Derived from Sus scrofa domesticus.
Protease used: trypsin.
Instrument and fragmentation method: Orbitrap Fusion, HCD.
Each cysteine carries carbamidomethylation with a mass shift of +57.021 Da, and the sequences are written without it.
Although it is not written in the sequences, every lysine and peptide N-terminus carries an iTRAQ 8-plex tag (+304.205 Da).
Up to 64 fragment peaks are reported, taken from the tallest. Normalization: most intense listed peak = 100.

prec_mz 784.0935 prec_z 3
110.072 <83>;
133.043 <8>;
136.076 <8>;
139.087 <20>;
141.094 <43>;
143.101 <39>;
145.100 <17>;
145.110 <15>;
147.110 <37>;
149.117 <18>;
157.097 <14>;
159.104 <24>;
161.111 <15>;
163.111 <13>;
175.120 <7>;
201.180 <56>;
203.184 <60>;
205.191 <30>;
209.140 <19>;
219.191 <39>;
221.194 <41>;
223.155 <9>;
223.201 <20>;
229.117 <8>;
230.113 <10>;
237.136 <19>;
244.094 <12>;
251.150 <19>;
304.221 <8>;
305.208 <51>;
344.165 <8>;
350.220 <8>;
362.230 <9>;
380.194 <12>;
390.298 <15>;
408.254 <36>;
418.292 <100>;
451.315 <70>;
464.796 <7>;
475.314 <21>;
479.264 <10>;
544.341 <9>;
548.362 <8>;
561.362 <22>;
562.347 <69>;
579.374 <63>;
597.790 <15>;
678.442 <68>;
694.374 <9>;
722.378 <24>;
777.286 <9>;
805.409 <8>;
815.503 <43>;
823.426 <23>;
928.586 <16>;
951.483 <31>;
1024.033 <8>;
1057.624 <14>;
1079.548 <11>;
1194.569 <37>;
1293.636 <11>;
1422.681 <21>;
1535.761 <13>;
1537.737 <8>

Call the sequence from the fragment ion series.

Neutral precursor mass: 2349.259 Da, from m/z 784.0935 at charge 3+.

In the y series, reading runs from the C-terminus and begins at water plus a proton (19.018):
y1 451.315: +432.297 = K(+304.21)
y2 579.374: +128.059 = Q
y3 678.442: +99.068 = V
y4 815.503: +137.061 = H
y5 928.586: +113.083 = L/I
y6 1057.624: +129.038 = E
From the final y ion to the whole peptide (MH+): 1292.64 = residues left unassigned

Start at 1.007 (a proton) and follow the b series from the N-terminus:
b1 418.292: +417.285 = L/I with the terminal +304.21
b2 475.314: +57.022 = G
b3 562.347: +87.033 = S
b4 722.378: +160.031 = C(+57.02)
b5 823.426: +101.048 = T
b6 951.483: +128.057 = Q
b7 1079.548: +128.065 = Q
b8 1194.569: +115.021 = D
b9 1293.636: +99.067 = V
b10 1422.681: +129.045 = E
b11 1535.761: +113.080 = L/I

The spectrum matches IGSCTQQDVELHVQK, whose calculated mass is 2349.257 Da. Note that the steps do not separate L from I.

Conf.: confident
Labelled peaks: 110.072 Imm-H | 133.043 Imm-C(cam) | 209.140 internal HV-CO | 223.155 internal LH-CO | 229.117 internal VE | 230.113 internal TQ | 237.136 internal HV | 244.094 internal QD | 251.150 internal LH | 350.220 internal LHV | 380.194 internal ELH | 390.298 a_1 | 408.254 y_4(2+) | 418.292 b_1 | 451.315 y_1 | 464.796 y_5(2+) | 475.314 b_2 | 544.341 b_3-H2O | 561.362 y_2-H2O | 562.347 b_3 | 579.374 y_2 | 678.442 y_3 | 722.378 b_4 | 805.409 b_5-H2O | 815.503 y_4 | 823.426 b_5 | 928.586 y_5 | 951.483 b_6 | 1057.624 y_6 | 1079.548 b_7 | 1194.569 b_8 | 1293.636 b_9 | 1422.681 b_10 | 1535.761 b_11